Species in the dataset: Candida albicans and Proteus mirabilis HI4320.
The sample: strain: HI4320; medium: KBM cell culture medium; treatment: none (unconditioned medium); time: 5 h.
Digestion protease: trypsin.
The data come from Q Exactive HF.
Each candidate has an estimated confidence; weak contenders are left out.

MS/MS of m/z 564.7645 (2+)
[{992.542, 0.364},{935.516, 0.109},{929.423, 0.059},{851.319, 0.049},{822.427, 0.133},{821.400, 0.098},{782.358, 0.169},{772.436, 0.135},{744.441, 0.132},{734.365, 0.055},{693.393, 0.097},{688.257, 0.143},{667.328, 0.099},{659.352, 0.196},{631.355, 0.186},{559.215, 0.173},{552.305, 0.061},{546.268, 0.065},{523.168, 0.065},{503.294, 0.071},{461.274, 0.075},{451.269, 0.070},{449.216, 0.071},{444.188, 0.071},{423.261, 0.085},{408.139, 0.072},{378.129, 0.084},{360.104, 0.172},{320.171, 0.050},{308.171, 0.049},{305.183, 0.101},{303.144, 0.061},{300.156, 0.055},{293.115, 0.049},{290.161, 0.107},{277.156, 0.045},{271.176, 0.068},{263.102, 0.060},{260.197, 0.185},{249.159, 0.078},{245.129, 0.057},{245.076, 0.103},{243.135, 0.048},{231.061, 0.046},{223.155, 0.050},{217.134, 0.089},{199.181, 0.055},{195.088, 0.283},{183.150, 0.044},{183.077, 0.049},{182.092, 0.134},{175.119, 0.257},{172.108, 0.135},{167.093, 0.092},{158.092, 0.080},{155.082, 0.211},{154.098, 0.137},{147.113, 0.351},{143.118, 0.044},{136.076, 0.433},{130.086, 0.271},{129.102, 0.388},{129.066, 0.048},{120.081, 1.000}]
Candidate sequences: {"QAFDDEYLK": "99%"}
Chemical formula: C51H73N11O18 | Precursor error: +0.8 ppm | Cleavages seen: 7 of 8 | Taxon: Proteus mirabilis | Neutral mass: 1127.514 Da | Residues the ladder does not order: Q1-A2
Annotated peaks: Imm-F (120.081), y1-H2O (129.102), y1-NH3 (130.086), Imm-Y (136.076), y1 (147.113), a2 (172.108), b2-H2O (182.092), b2-NH3 (183.077), int(DD) (231.061), int(DE) (245.076), int(YL-CO) (249.159), y2 (260.197), int(FD) (263.102), int(YL) (277.156), int(EY) (293.115), int(DDE) (360.104), int(FDD) (378.129), int(DEY) (408.139), y3 (423.261), b4-H2O (444.188), int(DDEY) (523.168), y4 (552.305), b5-H2O (559.215), y5 (667.328), b6-H2O (688.257), y6 (782.358), b7-H2O (851.319), y7 (929.423)
Apparently also in the isolation window: HGIEIEYIR (2+), giving y1 (175.119), b2 (195.088), b3 (308.171), y3 (451.269), y5 (693.393), y7 (935.516), y8 (992.542)